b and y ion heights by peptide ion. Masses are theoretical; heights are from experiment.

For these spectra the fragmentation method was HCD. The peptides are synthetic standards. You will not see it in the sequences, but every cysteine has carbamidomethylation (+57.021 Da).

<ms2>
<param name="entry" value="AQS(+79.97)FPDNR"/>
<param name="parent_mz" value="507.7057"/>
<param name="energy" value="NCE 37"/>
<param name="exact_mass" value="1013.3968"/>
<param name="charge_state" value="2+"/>
<Mz>175.119 200.103 251.124 289.162 324.659 367.101 404.189 501.242 648.310 815.308</Mz>
<abundance>14 26 26 100 1 4 10 91 29 2</abundance>
<label>"y1" "b2" "y4^2+" "y2" "y5^2+" "b3" "y3" "y4" "y5" "y6"</label>
</ms2>

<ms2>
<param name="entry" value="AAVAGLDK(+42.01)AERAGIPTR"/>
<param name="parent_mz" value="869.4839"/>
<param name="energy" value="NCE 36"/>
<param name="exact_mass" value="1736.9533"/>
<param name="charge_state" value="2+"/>
<Mz>143.081 175.119 242.150 313.187 373.219 485.775 543.325 570.828 598.320 614.362 628.341 713.394 748.913 768.425 770.463 798.447 833.965 968.505 1124.606 1252.664 1365.749 1563.849</Mz>
<abundance>6 26 25 8 27 3 7 100 2 12 4 7 4 4 3 3 3 3 9 7 13 3</abundance>
<label>"b2" "y1" "b3" "b4" "y3" "y9^2+" "y5" "y10^2+" "b7" "y6" "y11^2+" "y13^2+" "y14^2+" "b8" "y7" "y15^2+" "y16^2+" "b10" "b11" "b13" "b14" "b16"</label>
</ms2>

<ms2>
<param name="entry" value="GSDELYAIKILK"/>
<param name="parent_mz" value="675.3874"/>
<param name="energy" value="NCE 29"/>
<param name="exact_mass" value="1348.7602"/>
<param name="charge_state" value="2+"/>
<Mz>145.061 147.113 260.088 260.197 373.281 389.130 424.784 481.326 489.251 501.376 502.214 545.847 603.361 614.460 665.278 685.497 736.315 848.560 849.399 961.644 977.494 1090.578 1203.662 1205.714</Mz>
<abundance>8 25 36 19 10 42 3 6 2 20 23 8 15 15 8 52 12 100 10 30 2 13 7 4</abundance>
<label>"b2" "y1" "b3" "y2" "y3" "b4" "y7^2+" "y8^2+" "b9^2+" "y4" "b5" "y9^2+" "y10^2+" "y5" "b6" "y6" "b7" "y7" "b8" "y8" "b9" "b10" "b11" "y10"</label>
</ms2>

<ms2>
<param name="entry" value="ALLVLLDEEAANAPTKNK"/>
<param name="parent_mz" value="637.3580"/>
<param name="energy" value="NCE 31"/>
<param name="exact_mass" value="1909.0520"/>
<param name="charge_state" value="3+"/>
<Mz>147.113 185.128 261.156 294.179 298.213 389.251 397.281 457.756 490.298 510.365 522.278 586.799 587.351 644.312 658.388 700.854 757.396 772.431 806.931 825.459 843.468 863.473 914.505 1043.548 1067.598 1172.591 1287.618 1400.702 1513.786</Mz>
<abundance>13 96 17 3 65 5 18 5 4 5 6 13 37 41 16 63 100 25 57 1 25 38 24 13 2 9 22 8 2</abundance>
<label>"y1" "b2" "y2" "y5^2+" "b3" "y3" "b4" "y9^2+" "y4" "b5" "y10^2+" "y11^2+" "y5" "y12^2+" "y6" "y13^2+" "y14^2+" "y7" "y15^2+" "b16^2+" "y8" "y16^2+" "y9" "y10" "b10" "y11" "y12" "y13" "y14"</label>
</ms2>

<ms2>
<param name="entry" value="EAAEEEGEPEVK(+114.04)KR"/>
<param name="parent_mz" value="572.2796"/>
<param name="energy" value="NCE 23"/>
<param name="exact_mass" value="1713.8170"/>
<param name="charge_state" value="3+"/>
<Mz>201.087 272.124 322.714 401.167 435.761 500.283 528.793 593.315 657.836 722.357 757.876 793.394 870.516</Mz>
<abundance>19 3 1 3 18 3 51 59 100 37 37 4 3</abundance>
<label>"b2" "b3" "y4^2+" "b4" "y6^2+" "y7^2+" "y8^2+" "y9^2+" "y10^2+" "y11^2+" "y12^2+" "y13^2+" "y6"</label>
</ms2>

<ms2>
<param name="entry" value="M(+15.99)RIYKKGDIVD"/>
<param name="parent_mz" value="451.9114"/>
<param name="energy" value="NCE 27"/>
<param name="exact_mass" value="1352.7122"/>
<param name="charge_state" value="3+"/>
<Mz>134.045 233.113 417.228 418.744 447.255 504.768 561.310 580.291 610.845 708.386 836.481</Mz>
<abundance>34 8 2 3 1 19 100 3 43 2 1</abundance>
<label>"y1" "y2" "b3" "b6^2+" "b7^2+" "b8^2+" "b9^2+" "b4" "b10^2+" "b5" "b6"</label>
</ms2>

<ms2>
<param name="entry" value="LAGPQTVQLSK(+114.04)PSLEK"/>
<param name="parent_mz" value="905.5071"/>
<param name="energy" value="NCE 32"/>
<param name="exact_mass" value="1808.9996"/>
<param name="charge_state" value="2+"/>
<Mz>147.113 242.150 276.155 339.203 389.239 467.261 476.271 568.309 573.324 667.377 784.936 795.436 813.446 815.462 848.965 902.494 908.520 1015.578 1143.637 1237.690 1242.705 1343.753</Mz>
<abundance>6 7 10 5 4 5 7 4 100 8 15 6 8 17 5 40 3 29 39 3 26 26</abundance>
<label>"y1" "b3" "y2" "b4" "y3" "b5" "y4" "b6" "y5" "b7" "y13^2+" "b8" "y14^2+" "y6" "y15^2+" "y7" "b9" "y8" "y9" "b11" "y10" "y11"</label>
</ms2>

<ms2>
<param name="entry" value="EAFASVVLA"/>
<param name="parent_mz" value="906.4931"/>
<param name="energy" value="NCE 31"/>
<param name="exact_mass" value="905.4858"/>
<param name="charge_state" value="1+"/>
<Mz>201.087 203.139 302.207 348.155 419.193 506.225 605.293 704.361</Mz>
<abundance>43 15 9 100 64 55 85 36</abundance>
<label>"b2" "y2" "y3" "b3" "b4" "b5" "b6" "b7"</label>
</ms2>

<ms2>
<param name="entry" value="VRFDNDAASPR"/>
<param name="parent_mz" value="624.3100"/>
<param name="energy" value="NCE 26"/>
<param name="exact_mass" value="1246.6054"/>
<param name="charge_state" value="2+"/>
<Mz>175.119 256.177 272.172 359.204 409.693 430.241 496.725 501.278 518.272 574.776 616.305 730.348 747.342 818.379 845.375 889.416 976.448 992.443</Mz>
<abundance>8 10 9 7 4 5 4 100 40 7 21 43 93 4 8 11 27 34</abundance>
<label>"y1" "b2" "y2" "y3" "b7^2+" "y4" "y9^2+" "y5" "b4" "y10^2+" "y6" "y7" "b6" "b7" "y8" "b8" "b9" "y9"</label>
</ms2>

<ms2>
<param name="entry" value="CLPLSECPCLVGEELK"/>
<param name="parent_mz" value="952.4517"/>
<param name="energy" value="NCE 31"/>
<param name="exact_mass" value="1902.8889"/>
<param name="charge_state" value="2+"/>
<Mz>147.113 260.197 274.122 371.175 389.239 484.259 518.282 522.773 571.291 575.304 602.789 674.372 700.333 710.826 787.456 815.894 860.364 872.436 947.487 957.417 1044.539 1204.570 1333.613 1420.645 1533.729 1630.781</Mz>
<abundance>9 14 45 30 8 7 4 5 3 53 7 22 1 1 10 96 3 1 6 10 100 43 20 52 7 26</abundance>
<label>"y1" "y2" "b2" "b3" "y3" "b4" "y4" "y9^2+" "b5" "y5" "y10^2+" "y6" "b6" "y12^2+" "y7" "y14^2+" "b7" "y15^2+" "y8" "b8" "y9" "y10" "y11" "y12" "y13" "y14"</label>
</ms2>

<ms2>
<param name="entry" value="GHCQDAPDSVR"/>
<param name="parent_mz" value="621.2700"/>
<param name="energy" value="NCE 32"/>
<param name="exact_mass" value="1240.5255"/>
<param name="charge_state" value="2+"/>
<Mz>175.119 195.088 355.118 361.219 483.177 573.299 592.759 598.204 644.336 669.241 759.363 887.422 1047.452</Mz>
<abundance>26 100 22 18 7 25 20 12 46 6 23 33 90</abundance>
<label>"y1" "b2" "b3" "y3" "b4" "y5" "y10^2+" "b5" "y6" "b6" "y7" "y8" "y9"</label>
</ms2>

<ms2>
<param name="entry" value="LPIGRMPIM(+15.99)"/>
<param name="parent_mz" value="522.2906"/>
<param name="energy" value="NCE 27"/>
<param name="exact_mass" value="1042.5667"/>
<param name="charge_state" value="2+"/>
<Mz>166.053 211.144 324.228 376.190 383.226 417.222 439.768 465.749 507.231 537.351 668.391 720.353 765.444 833.437 878.528 930.490</Mz>
<abundance>9 13 2 3 3 3 2 100 1 1 3 25 3 27 5 10</abundance>
<label>"y1" "b2" "b3" "y3" "b7^2+" "y7^2+" "b8^2+" "y8^2+" "y4" "b5" "b6" "y6" "b7" "y7" "b8" "y8"</label>
</ms2>

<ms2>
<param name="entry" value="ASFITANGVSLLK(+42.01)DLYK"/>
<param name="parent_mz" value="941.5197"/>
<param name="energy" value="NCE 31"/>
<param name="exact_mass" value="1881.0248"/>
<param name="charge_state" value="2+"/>
<Mz>147.113 159.076 306.145 310.176 419.229 423.260 520.277 538.287 591.314 705.357 708.393 762.378 821.477 861.446 934.561 1021.593 1120.661 1177.683 1291.726 1362.763 1463.810 1576.895</Mz>
<abundance>9 2 42 16 14 13 12 34 5 2 46 7 41 2 22 100 21 61 62 48 66 5</abundance>
<label>"y1" "b2" "b3" "y2" "b4" "y3" "b5" "y4" "b6" "b7" "y5" "b8" "y6" "b9" "y7" "y8" "y9" "y10" "y11" "y12" "y13" "y14"</label>
</ms2>

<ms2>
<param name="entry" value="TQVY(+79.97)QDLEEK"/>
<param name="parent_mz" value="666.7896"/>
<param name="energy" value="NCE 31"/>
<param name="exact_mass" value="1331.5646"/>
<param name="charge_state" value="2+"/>
<Mz>147.113 230.114 276.155 329.182 405.198 518.282 552.236 572.212 616.266 633.309 761.368 815.297 928.381 1004.397 1103.466</Mz>
<abundance>15 100 20 13 12 22 15 6 4 17 16 4 1 67 94</abundance>
<label>"y1" "b2" "y2" "b3" "y3" "y4" "y8^2+" "b4" "y9^2+" "y5" "y6" "b6" "b7" "y7" "y8"</label>
</ms2>